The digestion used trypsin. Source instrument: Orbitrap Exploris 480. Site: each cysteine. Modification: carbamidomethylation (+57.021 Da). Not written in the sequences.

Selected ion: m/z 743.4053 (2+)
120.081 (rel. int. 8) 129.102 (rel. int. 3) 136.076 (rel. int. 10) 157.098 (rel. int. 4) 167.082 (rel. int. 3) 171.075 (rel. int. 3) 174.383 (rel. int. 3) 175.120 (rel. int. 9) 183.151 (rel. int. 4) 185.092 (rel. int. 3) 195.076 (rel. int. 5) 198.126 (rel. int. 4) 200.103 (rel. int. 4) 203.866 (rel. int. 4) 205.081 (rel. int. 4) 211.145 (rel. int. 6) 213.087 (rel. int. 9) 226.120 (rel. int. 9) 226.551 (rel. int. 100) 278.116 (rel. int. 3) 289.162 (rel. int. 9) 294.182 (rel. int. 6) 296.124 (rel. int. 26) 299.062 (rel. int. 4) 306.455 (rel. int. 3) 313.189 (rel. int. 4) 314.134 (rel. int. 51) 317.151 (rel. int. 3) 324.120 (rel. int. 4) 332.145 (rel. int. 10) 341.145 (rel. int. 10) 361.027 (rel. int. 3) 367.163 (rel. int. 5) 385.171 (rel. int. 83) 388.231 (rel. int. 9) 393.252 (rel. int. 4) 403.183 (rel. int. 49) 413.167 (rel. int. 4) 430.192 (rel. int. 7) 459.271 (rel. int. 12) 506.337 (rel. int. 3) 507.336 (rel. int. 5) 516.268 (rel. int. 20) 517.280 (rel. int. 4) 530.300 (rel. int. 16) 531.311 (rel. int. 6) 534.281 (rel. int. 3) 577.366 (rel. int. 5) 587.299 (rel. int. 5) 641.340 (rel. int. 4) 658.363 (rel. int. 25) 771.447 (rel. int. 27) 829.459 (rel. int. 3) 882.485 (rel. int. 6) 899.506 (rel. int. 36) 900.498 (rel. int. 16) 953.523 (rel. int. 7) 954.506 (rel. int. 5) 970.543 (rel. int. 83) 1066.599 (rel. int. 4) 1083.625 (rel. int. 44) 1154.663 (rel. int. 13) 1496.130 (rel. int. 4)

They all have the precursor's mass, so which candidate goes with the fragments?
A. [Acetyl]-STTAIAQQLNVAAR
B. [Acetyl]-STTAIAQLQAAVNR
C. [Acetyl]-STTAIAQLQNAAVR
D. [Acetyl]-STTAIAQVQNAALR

Best fit: B
b and y ions that find a matching peak: 11 for A, 15 for B, 12 for C and 10 for D.

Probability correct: 0.99
Identified fragments:
175.120,y1
200.103,internal-AQ
213.087,b2-18
289.162,y2
313.189,internal-IAQ
314.134,b3-18
332.145,b3
385.171,b4-18
388.231,y3
403.183,b4
459.271,y4
516.268,b5
530.300,y5
587.299,b6
641.340,y6-17
658.363,y6
771.447,y7
882.485,y8-17
899.506,y8
953.523,y9-17
970.543,y9
1066.599,y10-17
1083.625,y10
1154.663,y11